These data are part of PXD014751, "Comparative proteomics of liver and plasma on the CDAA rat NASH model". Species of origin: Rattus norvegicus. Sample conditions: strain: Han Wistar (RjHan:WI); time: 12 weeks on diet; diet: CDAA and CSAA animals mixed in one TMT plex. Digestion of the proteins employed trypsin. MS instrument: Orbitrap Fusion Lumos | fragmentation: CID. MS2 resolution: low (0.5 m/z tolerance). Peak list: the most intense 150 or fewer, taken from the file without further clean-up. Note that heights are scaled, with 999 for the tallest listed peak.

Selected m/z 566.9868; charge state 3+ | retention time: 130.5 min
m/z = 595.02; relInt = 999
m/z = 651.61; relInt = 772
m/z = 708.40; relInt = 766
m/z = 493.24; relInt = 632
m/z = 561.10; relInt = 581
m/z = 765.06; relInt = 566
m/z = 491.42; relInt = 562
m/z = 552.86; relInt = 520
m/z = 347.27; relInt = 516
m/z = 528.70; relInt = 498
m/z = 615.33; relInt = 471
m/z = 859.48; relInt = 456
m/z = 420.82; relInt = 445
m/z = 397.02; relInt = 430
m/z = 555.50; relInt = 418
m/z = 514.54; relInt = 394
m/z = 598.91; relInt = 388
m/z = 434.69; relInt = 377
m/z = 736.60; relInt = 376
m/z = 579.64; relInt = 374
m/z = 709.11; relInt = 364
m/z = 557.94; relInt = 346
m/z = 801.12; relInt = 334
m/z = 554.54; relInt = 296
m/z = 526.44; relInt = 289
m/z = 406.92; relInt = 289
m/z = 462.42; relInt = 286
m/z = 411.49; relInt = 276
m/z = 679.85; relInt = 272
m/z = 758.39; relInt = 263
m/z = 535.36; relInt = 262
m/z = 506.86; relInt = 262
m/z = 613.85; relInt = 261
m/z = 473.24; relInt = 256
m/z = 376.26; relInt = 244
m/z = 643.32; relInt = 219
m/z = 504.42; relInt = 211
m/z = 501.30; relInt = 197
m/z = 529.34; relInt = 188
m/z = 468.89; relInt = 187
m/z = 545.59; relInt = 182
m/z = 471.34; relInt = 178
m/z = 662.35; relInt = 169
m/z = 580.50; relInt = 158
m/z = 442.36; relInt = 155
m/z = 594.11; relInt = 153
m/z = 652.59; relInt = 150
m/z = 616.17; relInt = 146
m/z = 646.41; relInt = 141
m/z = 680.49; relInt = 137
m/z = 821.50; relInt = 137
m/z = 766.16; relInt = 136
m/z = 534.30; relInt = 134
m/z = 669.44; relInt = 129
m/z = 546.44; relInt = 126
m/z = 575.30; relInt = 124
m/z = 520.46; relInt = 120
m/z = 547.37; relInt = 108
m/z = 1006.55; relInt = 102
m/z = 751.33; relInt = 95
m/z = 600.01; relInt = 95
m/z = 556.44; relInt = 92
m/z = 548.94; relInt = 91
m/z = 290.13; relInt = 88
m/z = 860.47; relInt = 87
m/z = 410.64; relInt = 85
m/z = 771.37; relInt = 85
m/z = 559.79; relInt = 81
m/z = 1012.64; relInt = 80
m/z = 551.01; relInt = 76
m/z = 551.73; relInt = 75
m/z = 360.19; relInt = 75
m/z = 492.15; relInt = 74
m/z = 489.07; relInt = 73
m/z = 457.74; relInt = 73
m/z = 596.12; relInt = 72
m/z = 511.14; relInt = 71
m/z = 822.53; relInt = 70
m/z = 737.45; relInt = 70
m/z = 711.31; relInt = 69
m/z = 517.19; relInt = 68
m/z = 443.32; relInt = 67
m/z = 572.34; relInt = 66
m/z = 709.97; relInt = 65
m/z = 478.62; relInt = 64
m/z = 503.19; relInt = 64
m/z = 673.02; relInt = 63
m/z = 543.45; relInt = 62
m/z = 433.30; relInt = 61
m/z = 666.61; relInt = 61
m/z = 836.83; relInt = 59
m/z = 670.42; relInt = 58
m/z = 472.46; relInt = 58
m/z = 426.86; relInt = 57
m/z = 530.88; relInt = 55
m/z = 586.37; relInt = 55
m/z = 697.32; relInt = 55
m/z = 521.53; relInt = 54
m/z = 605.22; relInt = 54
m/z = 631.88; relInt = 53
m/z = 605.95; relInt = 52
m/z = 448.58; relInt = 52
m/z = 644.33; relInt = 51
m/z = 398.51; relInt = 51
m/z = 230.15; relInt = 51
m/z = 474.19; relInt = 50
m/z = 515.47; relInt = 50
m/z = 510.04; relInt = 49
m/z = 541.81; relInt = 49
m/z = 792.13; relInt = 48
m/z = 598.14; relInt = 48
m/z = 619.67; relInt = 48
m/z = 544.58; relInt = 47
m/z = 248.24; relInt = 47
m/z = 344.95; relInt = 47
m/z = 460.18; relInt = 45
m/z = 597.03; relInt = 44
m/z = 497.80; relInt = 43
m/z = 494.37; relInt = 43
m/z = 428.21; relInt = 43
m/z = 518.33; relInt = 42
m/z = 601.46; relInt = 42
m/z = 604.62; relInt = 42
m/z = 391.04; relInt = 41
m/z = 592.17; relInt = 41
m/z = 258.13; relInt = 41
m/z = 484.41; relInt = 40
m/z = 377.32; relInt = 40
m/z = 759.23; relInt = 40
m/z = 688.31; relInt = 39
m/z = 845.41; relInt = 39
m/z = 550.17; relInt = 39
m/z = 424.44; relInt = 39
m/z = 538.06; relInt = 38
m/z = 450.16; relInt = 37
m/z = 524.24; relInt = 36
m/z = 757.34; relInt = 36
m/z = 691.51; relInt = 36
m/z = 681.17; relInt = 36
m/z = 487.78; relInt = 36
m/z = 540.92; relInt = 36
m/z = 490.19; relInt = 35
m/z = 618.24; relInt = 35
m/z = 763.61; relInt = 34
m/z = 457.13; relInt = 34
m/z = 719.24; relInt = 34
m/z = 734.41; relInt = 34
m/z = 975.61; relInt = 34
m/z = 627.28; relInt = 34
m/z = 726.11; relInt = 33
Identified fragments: 347.27 b4++, 528.70 b7++, 859.48 y8, 420.82 b5++, 462.42 b6-H2O++, 758.39 y7, 613.85 b9++, 473.24 y4, 643.32 y6, 471.34 b6++, 442.36 b2, 1006.55 y9, 860.47 y8 13C, 360.19 y3, 572.34 y5, 644.33 y6 13C, 474.19 y4 13C, 759.23 y7 13C
Peptide candidates:
* [+229.1629]-LVHNFTDAVIQGR 99%
Precursor error: -1.8 ppm; Bond coverage: 8 of 12; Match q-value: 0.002; Protein match: Cytochrome P450 4F4 (Cyp4f4, P51869); Location: 262-274; Neutral mass: 1697.939 Da